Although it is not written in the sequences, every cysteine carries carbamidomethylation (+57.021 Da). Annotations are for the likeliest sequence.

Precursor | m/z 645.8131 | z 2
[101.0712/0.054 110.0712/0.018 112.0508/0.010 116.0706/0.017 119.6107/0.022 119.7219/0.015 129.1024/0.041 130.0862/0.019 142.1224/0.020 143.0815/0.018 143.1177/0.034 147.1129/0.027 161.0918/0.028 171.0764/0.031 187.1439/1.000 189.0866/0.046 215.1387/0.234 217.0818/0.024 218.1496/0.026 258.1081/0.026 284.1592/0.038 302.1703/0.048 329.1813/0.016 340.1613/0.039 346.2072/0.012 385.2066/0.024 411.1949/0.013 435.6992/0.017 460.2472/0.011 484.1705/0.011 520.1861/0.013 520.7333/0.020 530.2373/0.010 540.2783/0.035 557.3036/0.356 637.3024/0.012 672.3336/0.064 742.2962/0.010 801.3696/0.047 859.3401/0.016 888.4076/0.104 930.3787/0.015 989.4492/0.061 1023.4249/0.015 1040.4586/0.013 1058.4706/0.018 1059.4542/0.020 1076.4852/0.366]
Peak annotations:
- 147.1129: y1
- 218.1496: y2
- 346.2072: y3
- 460.2472: y4
- 557.3036: y5
- 672.3336: y6
- 801.3696: y7
- 888.4076: y8
- 989.4492: y9
- 1076.4852: y10
- 215.1387: b2
- 302.1703: b3
- 129.1024: y1-H2O
- 130.0862: y1-NH3
- 329.1813: y3-NH3
- 540.2783: y5-NH3
- 435.6992: y8-H2O^2
- 1058.4706: y10-H2O
- 1059.4542: y10-NH3
- 530.2373: y10-NH3^2
- 284.1592: b3-H2O
- 385.2066: b4-H2O
- 187.1439: a2
- 637.3024: precursor-NH3^2
- 161.0918: int(ST-CO)
- 171.0764: int(ST-H2O)
- 189.0866: int(ST)
- 217.0818: int(SE)
- 340.1613: int(PNQ)
- 411.1949: int(PNQA)
- 101.0712: imm(Q)
Candidates, best first:
1. TISTSEDPNQAK (prob. 0.99)
Modified residues: none | Calculated mass: 1289.6099 Da | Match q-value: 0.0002 | Order taken from the database: T1-I2

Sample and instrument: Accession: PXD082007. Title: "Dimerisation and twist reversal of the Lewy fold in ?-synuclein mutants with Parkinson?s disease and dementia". The biological material was derived from Homo sapiens. Conditions of this sample: material: brain; extract: sarkosyl-insoluble fraction; method: label-free LC-MS/MS, Q Exactive Plus. Proteins were cut into peptides with trypsin. The experiment used HCD for fragmentation.